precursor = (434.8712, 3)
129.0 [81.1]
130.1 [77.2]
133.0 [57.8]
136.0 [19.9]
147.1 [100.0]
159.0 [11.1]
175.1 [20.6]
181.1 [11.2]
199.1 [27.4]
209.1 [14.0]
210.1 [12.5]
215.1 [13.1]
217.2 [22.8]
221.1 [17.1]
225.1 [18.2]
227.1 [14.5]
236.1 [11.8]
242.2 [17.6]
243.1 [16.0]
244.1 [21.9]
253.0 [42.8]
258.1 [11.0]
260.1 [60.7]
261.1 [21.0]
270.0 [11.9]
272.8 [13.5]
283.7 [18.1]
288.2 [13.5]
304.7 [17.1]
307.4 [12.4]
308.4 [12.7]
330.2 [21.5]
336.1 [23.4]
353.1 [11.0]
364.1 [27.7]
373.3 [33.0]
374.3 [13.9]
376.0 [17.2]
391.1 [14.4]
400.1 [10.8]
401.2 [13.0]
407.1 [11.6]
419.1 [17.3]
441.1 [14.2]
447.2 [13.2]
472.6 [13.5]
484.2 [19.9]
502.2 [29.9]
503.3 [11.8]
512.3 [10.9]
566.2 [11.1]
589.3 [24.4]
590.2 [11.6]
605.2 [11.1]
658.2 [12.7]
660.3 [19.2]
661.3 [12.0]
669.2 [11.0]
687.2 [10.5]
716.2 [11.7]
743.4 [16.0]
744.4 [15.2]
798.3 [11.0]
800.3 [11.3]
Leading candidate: DQDHM[Oxidation]ASELLK
Confidence in the match: 99%
Precursor mass error: -0.3 ppm; Bonds covered: 8 of 10; Precursor neutral mass: 1301.592 Da
Marked peaks: 129.0 [y1-H2O]; 147.1 [y1]; 242.2 [y2-H2O]; 244.1 [b2]; 260.1 [y2]; 373.3 [y3]; 401.2 [b7²⁺]; 472.6 [y8²⁺]; 502.2 [y4]; 503.3 [y4 13C]; 589.3 [y5]; 590.2 [y5 13C]; 660.3 [y6]

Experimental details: The sample analysed here came from Rattus norvegicus. Acquisition was done on Orbitrap Fusion Lumos. Fragment tolerance: 0.5 m/z.